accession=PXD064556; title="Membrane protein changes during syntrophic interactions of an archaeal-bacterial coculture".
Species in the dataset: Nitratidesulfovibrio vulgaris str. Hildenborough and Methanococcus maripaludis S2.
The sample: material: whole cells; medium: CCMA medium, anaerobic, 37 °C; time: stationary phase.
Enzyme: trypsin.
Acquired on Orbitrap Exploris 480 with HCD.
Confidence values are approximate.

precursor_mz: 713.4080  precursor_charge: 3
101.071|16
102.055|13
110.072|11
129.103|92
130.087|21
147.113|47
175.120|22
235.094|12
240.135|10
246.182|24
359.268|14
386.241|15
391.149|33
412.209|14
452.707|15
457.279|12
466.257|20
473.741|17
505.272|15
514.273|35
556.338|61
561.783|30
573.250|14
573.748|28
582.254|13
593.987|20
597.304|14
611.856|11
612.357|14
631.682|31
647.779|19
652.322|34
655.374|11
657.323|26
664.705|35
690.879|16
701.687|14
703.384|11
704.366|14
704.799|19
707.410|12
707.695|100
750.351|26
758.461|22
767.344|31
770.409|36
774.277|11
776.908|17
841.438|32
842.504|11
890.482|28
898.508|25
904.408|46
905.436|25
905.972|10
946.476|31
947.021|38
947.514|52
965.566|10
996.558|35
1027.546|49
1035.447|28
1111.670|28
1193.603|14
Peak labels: y1 +K (147.113) | y2 +V (246.182) | y3 +L (359.268) | y6 +HYV (758.461) | y9 +PQK (1111.670) | y9^2 (556.338) | b5 (657.323) | b6 +L (770.409) | b7 +K (898.508) | b8 +E (1027.546) | b8^2 (514.273) | b11^2 +PQK (690.879) | b14^2 +HYV (890.482) | b15^2 +L (947.021) | b16^2 +V (996.558) | y1-H2O (129.103) | y1-NH3 (130.087) | y10-H2O^2 (611.856) | b8-H2O^2 (505.272) | parent-H2O^3 (707.410) | Imm-Q (101.071) | Imm-E (102.055) | Imm-H (110.072) | y10-H2O^2 isotope (612.357) | b15^2 isotope (947.514)
Candidates, best first:
#1 RIEEELKEPQKHYVLVK: high, 99%
Formula: C97H160N26O28 | Matched intensity: 46% | Backbone bonds with an ion: 8 of 16 | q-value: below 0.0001 | Protein match: Conserved hypothetical archaeal protein (MMP0091, Q6M127) | Stretches of unproven order: R1-E5, P9-K11, H12-V14